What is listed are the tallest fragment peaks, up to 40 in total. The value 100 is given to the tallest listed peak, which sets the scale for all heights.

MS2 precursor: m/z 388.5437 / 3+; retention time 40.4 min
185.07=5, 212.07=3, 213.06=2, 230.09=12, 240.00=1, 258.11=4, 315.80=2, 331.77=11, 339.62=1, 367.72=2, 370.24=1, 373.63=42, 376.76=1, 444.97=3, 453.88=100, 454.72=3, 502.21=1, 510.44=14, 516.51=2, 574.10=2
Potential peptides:
- EKISGM[+15.9949]NLQK, tentative
Precursor neutral mass: 1162.609 Da
Ions assigned:
m/z 230.09: a2 or b4^2
m/z 331.77: b6^2
m/z 453.88: y8^2

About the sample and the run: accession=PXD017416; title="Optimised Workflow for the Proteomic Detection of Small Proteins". Material from Bacillus subtilis subsp. subtilis str. 168 was analysed. Experimental condition: strain: 168 trp+; material: cells (intracellular proteins); extract: Lys-C digest; method: LTQ Orbitrap Elite, CID. Dissociation method: CID. Fragment masses are of low resolution, good to about 0.5 m/z.